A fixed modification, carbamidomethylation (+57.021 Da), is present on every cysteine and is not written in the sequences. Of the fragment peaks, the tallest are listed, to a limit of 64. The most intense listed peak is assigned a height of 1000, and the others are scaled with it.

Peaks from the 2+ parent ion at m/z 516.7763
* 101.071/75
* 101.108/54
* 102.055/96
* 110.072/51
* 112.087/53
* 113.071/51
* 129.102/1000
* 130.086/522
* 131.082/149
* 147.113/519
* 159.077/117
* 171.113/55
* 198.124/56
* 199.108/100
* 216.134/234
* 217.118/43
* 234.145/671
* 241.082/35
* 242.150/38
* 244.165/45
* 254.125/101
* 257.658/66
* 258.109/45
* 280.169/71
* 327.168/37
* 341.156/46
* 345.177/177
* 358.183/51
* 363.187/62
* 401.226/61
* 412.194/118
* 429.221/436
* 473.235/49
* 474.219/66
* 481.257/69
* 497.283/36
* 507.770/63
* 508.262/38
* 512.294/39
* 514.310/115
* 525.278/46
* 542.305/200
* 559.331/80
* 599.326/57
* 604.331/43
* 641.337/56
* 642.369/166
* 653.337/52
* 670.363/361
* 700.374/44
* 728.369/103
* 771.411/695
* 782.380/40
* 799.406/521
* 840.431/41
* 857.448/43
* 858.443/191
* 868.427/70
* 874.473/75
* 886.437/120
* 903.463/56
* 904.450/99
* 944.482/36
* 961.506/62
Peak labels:
147.11: y1 +K
234.15: y2 +S
363.19: y3 +E
604.33: y5 +IQ
874.47: y7 +NR
961.51: y8 +S
481.26: y8^2
159.08: b2 +AS
429.22: b4 +NR
542.31: b5 +I
670.36: b6 +Q
799.41: b7 +E
886.44: b8 +S
129.10: y1-H2O
130.09: y1-NH3
216.13: y2-H2O
217.12: y2-NH3
345.18: y3-H2O
473.24: y4-H2O
474.22: y4-NH3
857.45: y7-NH3
944.48: y8-NH3
412.19: b4-NH3
525.28: b5-NH3
653.34: b6-NH3
327.17: b6-NH3^2
782.38: b7-NH3
868.43: b8-H2O
131.08: a2
401.23: a4
514.31: a5
642.37: a6
771.41: a7
858.44: a8
507.77: prec-H2O^2
508.26: prec-NH3^2
242.15: internal IQ
258.11: internal QE
358.18: internal SNR
512.29: internal NRIQ
101.07: Imm-Q
101.11: Imm-K
102.06: Imm-E
112.09: Imm-R-NH3
ID: ASNRIQESK
ID confidence: very strong
Also possible: -
Elemental formula: C41H73N15O16
Explained intensity: 86%
Bonds covered: 7 of 8
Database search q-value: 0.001
Neutral mass: 1031.538 Da
Peptide ends: one end was not made by the enzyme
Order taken from the database: N3-R4

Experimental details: Sample from Mus musculus. Experimental condition: fraction: SAX fraction pH 11. The sample was digested using trypsin. Method used for fragmentation: HCD.